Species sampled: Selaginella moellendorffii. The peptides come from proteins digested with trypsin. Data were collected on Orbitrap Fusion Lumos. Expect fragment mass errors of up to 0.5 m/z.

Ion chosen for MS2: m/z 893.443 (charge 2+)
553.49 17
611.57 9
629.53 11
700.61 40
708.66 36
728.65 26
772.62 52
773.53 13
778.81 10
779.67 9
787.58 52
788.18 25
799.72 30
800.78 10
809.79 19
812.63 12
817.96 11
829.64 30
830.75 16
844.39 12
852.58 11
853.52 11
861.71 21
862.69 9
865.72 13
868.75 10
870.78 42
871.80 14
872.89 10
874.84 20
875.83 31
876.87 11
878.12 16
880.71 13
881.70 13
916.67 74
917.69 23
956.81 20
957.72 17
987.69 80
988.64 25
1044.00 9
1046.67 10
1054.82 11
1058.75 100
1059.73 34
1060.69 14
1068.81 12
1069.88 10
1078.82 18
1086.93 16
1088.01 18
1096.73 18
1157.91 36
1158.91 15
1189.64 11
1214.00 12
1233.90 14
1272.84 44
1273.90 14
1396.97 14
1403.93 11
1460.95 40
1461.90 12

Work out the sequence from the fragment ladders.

The neutral mass calculated from the precursor m/z 893.443 and charge 2+ is 1784.871 Da.

y ladder, read from the C-terminal end, beginning with water plus a proton (19.018):
y? 553.49: +534.47 = a gap (residues unknown)
y? 700.61: +147.12 = F
y? 829.64: +129.03 = E
y? 916.67: +87.03 = S
y? 987.69: +71.02 = A
y? 1058.75: +71.06 = A
y? 1157.91: +99.16 = V
y? 1272.84: +114.93 = D
y? 1403.93: +131.09 = M
y? 1460.95: +57.02 = G
The gap from the last y ion to the whole peptide (MH+) is 324.93, which corresponds to a gap (residues unknown)

b fragments, read from the N-terminus, starting with one proton (1.007):
b? 629.53: +628.52 = a gap (residues unknown)
b? 728.65: +99.12 = V
b? 799.72: +71.07 = A
b? 870.78: +71.06 = A
b? 1086.93: +216.15 = a gap (could be C + L/I, or D + T, or E + S, in either order)
b? 1233.90: +146.97 = F
b? 1396.97: +163.07 = Y
How far from the last b ion to MH+ minus water? 370.90 = a gap (residues unknown)

The steps fix [324.93]GMDVAASEFY[370.90], where a mass stands for residues that they leave open.

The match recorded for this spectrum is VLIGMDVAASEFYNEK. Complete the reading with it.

324.93 = VLI (calculated 325.237)
370.90 = NEK (calculated 371.180)
Peptide mass: 1784.865 Da (calculated).

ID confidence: almost certain
Marked peaks: {"y4": 553.49, "y5 +F": 700.61, "y6 +E": 829.64, "y7 +S": 916.67, "y8 +A": 987.69, "y9 +A": 1058.75, "y10 +V": 1157.91, "y11 +D": 1272.84, "y12 +M": 1403.93, "y13 +G": 1460.95, "y14^2 +I": 787.58, "y15^2 +L": 844.39, "b6": 629.53, "b7 +V": 728.65, "b8 +A": 799.72, "b9 +A": 870.78, "b11 +SE": 1086.93, "b12 +F": 1233.90, "b13 +Y": 1396.97, "y6-NH3": 812.63, "b6-H2O": 611.57, "b11-H2O": 1068.81, "b8 iso1": 800.78, "y6 iso1": 830.75, "b9 iso1": 871.80, "y7 iso1": 917.69, "y8 iso1": 988.64, "y9 iso1": 1059.73, "y10 iso1": 1158.91, "y11 iso1": 1273.90, "y13 iso1": 1461.90}